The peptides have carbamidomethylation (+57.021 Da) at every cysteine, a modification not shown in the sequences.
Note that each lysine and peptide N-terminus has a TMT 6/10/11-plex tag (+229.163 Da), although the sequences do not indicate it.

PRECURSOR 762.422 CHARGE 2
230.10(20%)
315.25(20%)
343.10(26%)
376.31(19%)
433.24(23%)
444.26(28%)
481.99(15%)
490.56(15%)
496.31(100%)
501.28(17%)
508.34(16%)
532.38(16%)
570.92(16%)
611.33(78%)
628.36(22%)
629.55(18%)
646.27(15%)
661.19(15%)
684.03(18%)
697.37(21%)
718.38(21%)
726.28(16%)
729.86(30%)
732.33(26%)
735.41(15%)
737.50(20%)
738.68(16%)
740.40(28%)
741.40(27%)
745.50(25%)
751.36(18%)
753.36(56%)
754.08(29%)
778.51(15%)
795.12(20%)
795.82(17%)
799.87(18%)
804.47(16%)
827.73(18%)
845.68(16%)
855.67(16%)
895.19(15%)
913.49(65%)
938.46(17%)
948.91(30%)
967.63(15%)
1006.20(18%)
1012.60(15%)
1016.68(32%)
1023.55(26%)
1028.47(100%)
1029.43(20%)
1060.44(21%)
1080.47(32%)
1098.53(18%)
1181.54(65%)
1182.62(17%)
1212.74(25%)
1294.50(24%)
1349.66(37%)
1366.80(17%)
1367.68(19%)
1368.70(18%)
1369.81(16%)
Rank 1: LTGPVTDDALHR (confident)
Backbone bonds with an ion: 9 of 11; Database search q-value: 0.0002; Source protein: Ras-interacting protein 1 (RASIP1, Q5U651); Position in protein: 921-932; Organism: Homo sapiens; Measured neutral mass: 1522.829 Da; Order taken from the database: P4-V5, A9-L10
Matched peaks: 496.31 (y4) | 611.33 (y5) | 726.28 (y6) | 1023.55 (y9) | 1080.47 (y10) | 1181.54 (y11) | 343.10 (b1) | 444.26 (b2) | 501.28 (b3) | 697.37 (b5) | 913.49 (b7) | 1028.47 (b8) | 1212.74 (b10) | 1349.66 (b11) | 315.25 (a1) | 753.36 (parent-H2O(2+)) | 1029.43 (b8 isotope) | 1182.62 (y11 isotope)

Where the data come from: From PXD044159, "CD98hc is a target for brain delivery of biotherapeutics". The biological source of the sample is Homo sapiens. Proteins were digested with trypsin. Fragmentation by CID; spectra measured on Orbitrap Fusion. Fragment m/z values are accurate only to about 0.5.